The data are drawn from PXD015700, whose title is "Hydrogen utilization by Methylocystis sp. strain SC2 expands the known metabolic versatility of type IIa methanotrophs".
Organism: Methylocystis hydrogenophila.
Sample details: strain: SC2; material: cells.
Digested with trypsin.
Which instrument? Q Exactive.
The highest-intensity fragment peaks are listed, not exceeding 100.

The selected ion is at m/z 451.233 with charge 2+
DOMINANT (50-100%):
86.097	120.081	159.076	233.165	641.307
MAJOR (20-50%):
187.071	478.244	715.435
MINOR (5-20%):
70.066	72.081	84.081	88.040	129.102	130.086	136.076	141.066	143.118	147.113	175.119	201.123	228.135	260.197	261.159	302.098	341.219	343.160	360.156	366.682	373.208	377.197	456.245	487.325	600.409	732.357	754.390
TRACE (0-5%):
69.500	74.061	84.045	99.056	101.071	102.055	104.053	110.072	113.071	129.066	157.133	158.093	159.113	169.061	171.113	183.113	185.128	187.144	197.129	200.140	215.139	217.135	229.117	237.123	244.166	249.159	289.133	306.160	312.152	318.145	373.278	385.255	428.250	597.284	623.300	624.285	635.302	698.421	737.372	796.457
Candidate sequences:
* FLYTAMR (very high, 99%)
Modified residues: none
Chemical formula: C42H64N10O10S
Bonds covered: 6 of 6
Order not shown by the fragments: none
Peak annotations:
m/z 175.119: y(1)
m/z 306.160: y(2)
m/z 377.197: y(3)
m/z 478.244: y(4)
m/z 641.307: y(5)
m/z 754.390: y(6)
m/z 261.159: b(2)
m/z 158.093: y(1)-NH3
m/z 289.133: y(2)-NH3
m/z 623.300: y(5)-H2O
m/z 624.285: y(5)-NH3
m/z 312.152: y(5)-H2O++
m/z 737.372: y(6)-NH3
m/z 233.165: a(2)
m/z 74.061: imm. T
m/z 86.097: imm. L/I
m/z 104.053: imm. M
m/z 120.081: imm. F
m/z 136.076: imm. Y
Likely also present: DADINLIK, charge 2, m/z 451.25; its peaks: y(1) 147.113, b(2) 187.071, y(2) 260.197, b(3) 302.098, y(3) 373.278, y(4) 487.325, y(5) 600.409, y(6) 715.435